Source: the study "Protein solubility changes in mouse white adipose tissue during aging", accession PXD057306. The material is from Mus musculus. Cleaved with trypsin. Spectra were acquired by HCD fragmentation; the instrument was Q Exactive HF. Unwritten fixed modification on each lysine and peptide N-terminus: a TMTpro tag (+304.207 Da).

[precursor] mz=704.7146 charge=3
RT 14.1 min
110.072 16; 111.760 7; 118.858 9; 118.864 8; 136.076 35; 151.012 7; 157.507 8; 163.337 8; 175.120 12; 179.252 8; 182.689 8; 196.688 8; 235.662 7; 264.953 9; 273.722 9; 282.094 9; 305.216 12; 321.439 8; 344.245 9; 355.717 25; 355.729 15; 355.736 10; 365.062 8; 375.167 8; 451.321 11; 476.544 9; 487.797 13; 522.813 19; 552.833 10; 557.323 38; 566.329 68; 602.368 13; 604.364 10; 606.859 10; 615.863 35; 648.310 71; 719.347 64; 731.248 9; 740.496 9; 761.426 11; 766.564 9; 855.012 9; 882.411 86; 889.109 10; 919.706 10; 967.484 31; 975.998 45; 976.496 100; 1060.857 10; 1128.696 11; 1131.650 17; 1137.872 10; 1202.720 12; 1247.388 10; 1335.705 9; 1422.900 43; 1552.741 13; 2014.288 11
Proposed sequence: VRPASSAASVYAGAGGSGSR
Est. probability: 0.90
Theoretical neutral mass: 2111.1044 Da
Precursor error: +8.3 ppm
Share of listed intensity explained: 45%
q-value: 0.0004
From protein: Keratin, type I cytoskeletal 18 (Krt18, P05784)
Protein positions: 27-46
Taxon: Mus musculus
Measured neutral mass: 2111.122 Da
Order not fixed by the main ion series: V1-R2, P3-A8, A14-S19
Marked peaks: y1 at 175.120, y8 at 648.310, y9 at 719.347, y10 at 882.411, y18 at 1552.741, b8++ at 522.813, b9 at 1131.650, b9++ at 566.329, b10++ at 615.863, b13++ at 761.426, b4-H2O++ at 355.736, b9-H2O++ at 557.323, b10-H2O++ at 606.859, immonium Y at 136.076, intact tag at 305.216